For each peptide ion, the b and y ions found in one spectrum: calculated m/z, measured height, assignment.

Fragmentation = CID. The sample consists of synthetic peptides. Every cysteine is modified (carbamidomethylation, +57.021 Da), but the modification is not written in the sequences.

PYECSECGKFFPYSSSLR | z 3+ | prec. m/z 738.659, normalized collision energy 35
261.12 9 b2
356.68 2 y6(2+)
375.24 3 y3
390.17 12 b3
405.21 18 y7(2+)
462.27 9 y4
478.75 5 y8(2+)
549.30 15 y5
550.20 11 b4
552.28 1 y9(2+)
556.21 8 b9(2+)
616.33 11 y10(2+)
629.75 18 b10(2+)
637.23 6 b5
644.84 6 y11(2+)
703.28 24 b11(2+)
712.36 28 y6
724.85 13 y12(2+)
766.27 8 b6
789.37 5 y13(2+)
809.42 100 y7
833.34 24 b13(2+)
876.86 6 b14(2+)
912.91 33 y15(2+)
920.37 14 b15(2+)
926.30 4 b7
956.48 24 y8
963.89 3 b16(2+)
977.43 68 y16(2+)
983.32 5 b8
1020.43 9 b17(2+)
1058.96 25 y17(2+)
1103.55 13 y9
1111.42 5 b9
1258.49 4 b10
1405.56 5 b11

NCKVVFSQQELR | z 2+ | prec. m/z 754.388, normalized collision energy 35
275.08 100 b2
288.20 10 y2
417.25 9 y3
418.21 1 b7(2+)
482.24 1 b8(2+)
502.24 3 b4
503.77 2 y8(2+)
545.30 43 y4
546.27 7 b9(2+)
553.30 1 y9(2+)
610.79 3 b10(2+)
617.35 75 y10(2+)
667.33 8 b11(2+)
673.36 52 y5
697.37 60 y11(2+)
760.39 10 y6
835.41 6 b7
907.46 27 y7
963.47 9 b8
1006.53 13 y8
1091.53 1 b9
1105.60 6 y9
1233.69 94 y10
1333.66 2 b11
1393.73 2 y11

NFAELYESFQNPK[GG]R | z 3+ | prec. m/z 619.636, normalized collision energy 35
262.12 7 b2
333.16 3 b3
452.24 2 y6(2+)
462.20 2 b4
495.76 3 y7(2+)
514.31 4 y3
560.28 2 y8(2+)
575.28 2 b5
628.35 3 y4
641.81 7 y9(2+)
698.35 12 y10(2+)
756.41 2 y5
762.88 12 y11(2+)
798.39 100 y12(2+)
871.93 3 y13(2+)

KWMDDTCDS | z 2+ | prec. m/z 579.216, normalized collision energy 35
221.08 13 y2
315.18 7 b2
381.11 14 y3
389.17 4 b6(2+)
446.22 36 b3
469.18 2 b7(2+)
482.16 16 y4
526.69 100 b8(2+)
561.25 54 b4
597.18 7 y5
676.28 22 b5
712.21 25 y6
777.32 29 b6
843.25 11 y7
937.35 48 b7
1029.33 2 y8
1052.38 27 b8

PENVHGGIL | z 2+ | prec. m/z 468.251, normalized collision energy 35
227.10 14 b2
245.19 6 y2
289.14 3 b5(2+)
317.65 3 b6(2+)
341.15 10 b3
346.16 29 b7(2+)
355.20 1 y7(2+)
359.23 8 y4
402.70 100 b8(2+)
440.21 12 b4
496.29 19 y5
577.27 40 b5
595.36 4 y6
634.29 6 b6
691.32 19 b7
709.40 28 y7
804.40 23 b8
838.44 9 y8